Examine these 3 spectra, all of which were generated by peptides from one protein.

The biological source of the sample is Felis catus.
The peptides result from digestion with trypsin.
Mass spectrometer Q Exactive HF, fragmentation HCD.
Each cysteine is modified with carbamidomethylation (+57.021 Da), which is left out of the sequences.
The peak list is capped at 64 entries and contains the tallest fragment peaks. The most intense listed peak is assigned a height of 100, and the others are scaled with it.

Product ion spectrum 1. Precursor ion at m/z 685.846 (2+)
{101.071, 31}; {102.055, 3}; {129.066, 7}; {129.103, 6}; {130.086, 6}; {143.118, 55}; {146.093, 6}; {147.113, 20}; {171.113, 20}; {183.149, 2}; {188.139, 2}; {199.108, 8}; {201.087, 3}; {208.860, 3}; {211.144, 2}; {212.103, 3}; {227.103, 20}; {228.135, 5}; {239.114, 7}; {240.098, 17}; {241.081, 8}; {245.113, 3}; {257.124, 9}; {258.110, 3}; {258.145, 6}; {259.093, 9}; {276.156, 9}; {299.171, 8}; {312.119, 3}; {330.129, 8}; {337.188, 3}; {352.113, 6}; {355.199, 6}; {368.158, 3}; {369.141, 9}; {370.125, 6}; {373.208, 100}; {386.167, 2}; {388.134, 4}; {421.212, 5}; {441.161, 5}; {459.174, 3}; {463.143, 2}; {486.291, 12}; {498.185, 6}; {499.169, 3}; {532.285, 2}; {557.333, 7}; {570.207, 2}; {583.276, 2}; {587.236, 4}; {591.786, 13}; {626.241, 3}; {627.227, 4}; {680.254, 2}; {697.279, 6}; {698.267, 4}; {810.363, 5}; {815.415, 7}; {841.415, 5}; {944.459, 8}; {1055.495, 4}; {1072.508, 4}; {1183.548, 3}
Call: AVQQEEEALPEK (0.99)
Marked peaks: 147.113 y1, 276.156 y2, 373.208 y3, 486.291 y4, 557.333 y5, 815.415 y7, 944.459 y8, 1072.508 y9, 171.113 b2, 299.171 b3, 129.103 y1-H2O, 130.086 y1-NH3, 258.145 y2-H2O, 355.199 y3-H2O, 1055.495 y9-NH3, 1183.548 y10-NH3, 591.786 y10-H2O²⁺, 143.118 a2, 183.149 internal LP-CO, 199.108 internal PE-CO, 201.087 internal EA, 211.144 internal LP, 227.103 internal PE, 228.135 internal VQ, 240.098 internal QE-H2O, 241.081 internal EE-H2O, 257.124 internal QQ, 258.110 internal QE, 259.093 internal EE, 312.119 internal EEA-H2O, 330.129 internal EEA, 368.158 internal QQE-H2O, 370.125 internal EEE-H2O, 386.167 internal QQE, 388.134 internal EEE, 459.174 internal EEEA, 101.071 imm(Q), 102.055 imm(E)

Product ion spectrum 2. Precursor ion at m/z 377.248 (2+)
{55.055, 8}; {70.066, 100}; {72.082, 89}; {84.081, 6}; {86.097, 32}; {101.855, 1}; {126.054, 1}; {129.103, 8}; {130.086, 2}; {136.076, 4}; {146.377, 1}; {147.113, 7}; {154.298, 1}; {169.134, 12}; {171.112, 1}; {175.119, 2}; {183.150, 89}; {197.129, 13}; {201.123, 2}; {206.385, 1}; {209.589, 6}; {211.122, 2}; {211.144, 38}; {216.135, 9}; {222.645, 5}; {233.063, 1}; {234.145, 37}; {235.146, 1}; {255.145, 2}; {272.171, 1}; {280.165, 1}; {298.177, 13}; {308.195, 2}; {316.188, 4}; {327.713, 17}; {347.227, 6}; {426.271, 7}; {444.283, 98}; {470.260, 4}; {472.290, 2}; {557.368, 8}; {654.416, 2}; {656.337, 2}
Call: VPIPLSK (0.99)
Marked peaks: 147.113 y1, 234.145 y2, 347.227 y3, 444.283 y4, 222.645 y4²⁺, 557.368 y5, 654.416 y6, 327.713 y6²⁺, 197.129 b2, 129.103 y1-H2O, 130.086 y1-NH3, 216.135 y2-H2O, 426.271 y4-H2O, 169.134 a2, 183.150 internal PI-CO, 201.123 internal LS, 211.144 internal PI, 280.165 internal PLS-H2O, 298.177 internal PLS, 308.195 internal PIP, 70.066 imm(P), 72.082 imm(V), 84.081 imm(K-NH3), 86.097 imm(L/I), 235.146 y2 13C

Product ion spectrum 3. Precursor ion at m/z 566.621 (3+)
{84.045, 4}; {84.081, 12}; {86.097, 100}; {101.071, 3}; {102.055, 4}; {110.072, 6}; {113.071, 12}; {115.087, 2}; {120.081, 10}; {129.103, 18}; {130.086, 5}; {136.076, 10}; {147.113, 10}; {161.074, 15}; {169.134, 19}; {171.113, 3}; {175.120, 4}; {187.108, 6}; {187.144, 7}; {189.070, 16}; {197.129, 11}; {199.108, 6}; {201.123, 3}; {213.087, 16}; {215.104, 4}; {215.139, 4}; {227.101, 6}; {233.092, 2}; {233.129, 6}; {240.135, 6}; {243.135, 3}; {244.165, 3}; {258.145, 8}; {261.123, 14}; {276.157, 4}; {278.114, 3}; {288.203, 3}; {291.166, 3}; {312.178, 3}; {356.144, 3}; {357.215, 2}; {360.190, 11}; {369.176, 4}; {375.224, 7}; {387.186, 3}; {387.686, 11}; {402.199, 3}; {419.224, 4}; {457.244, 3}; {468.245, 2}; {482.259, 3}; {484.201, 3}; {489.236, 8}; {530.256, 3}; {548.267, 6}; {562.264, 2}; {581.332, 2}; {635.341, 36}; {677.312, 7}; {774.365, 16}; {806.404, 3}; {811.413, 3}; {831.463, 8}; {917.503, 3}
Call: EKEIVPDIPEEQGSK (0.99)
Marked peaks: 147.113 y1, 291.166 y3, 419.224 y4, 548.267 y5, 677.312 y6, 774.365 y7, 387.686 y7²⁺, 258.145 b2, 387.186 b3, 811.413 b7, 129.103 y1-H2O, 130.086 y1-NH3, 402.199 y4-NH3, 530.256 y5-H2O, 240.135 b2-H2O, 369.176 b3-H2O, 482.259 b4-H2O, 581.332 b5-H2O, 102.055 a1, 356.144 internal PEE, 484.201 internal PEEQ, 84.045 imm(E-H2O), 84.081 imm(K-NH3), 86.097 imm(L/I), 101.071 imm(Q)

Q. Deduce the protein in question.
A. Microtubule associated protein 1A (MAP1A, A0ABI7Z5R3).